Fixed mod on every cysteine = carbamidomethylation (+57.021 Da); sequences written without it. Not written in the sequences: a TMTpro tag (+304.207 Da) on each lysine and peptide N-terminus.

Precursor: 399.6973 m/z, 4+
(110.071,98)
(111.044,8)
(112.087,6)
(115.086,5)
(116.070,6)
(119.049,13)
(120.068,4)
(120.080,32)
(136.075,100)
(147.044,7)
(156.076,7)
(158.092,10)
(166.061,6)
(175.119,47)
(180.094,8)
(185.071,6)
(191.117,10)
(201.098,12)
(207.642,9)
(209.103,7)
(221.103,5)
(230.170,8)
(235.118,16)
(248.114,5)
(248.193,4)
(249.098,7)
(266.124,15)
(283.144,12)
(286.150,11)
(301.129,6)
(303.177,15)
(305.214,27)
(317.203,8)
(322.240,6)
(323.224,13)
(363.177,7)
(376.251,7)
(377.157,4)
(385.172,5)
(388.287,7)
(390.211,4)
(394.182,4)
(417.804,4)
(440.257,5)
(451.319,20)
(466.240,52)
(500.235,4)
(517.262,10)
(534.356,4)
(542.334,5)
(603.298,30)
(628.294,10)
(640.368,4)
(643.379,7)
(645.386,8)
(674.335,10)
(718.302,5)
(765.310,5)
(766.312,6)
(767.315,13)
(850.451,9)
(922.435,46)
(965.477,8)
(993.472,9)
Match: RECGN[+0.9840]AHYQR
Confidence: secure
Elemental formula: C59[13C]7H103N21[15N]2O21S
Theoretical neutral mass: 1594.7595 Da
Precursor mass error: +0.4 ppm
Backbone bonds with an ion: 5 of 9
Source protein: Peptidyl-prolyl cis-trans isomerase FKBP8 (Fkbp8, O35465)
Location: 215-224
Protein's organism: Mus musculus
Measured neutral mass: 1594.760 Da
Peak identities:
175.12	y1
303.18	y2
466.24	y3
603.30	y4
674.34	y5
922.44	b5
993.47	b6
158.09	y1-NH3
286.15	y2-NH3
965.48	a6
209.10	internal AH
301.13	internal HY
110.07	immonium H
112.09	immonium R-NH3
136.08	immonium Y
305.21	cleaved tag

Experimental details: This one is from Mus musculus. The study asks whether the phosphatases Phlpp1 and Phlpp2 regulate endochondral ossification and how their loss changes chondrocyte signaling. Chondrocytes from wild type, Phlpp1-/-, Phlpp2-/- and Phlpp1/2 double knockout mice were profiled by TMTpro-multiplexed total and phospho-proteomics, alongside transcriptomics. The sample was digested using trypsin. The instrument was Orbitrap Fusion Lumos.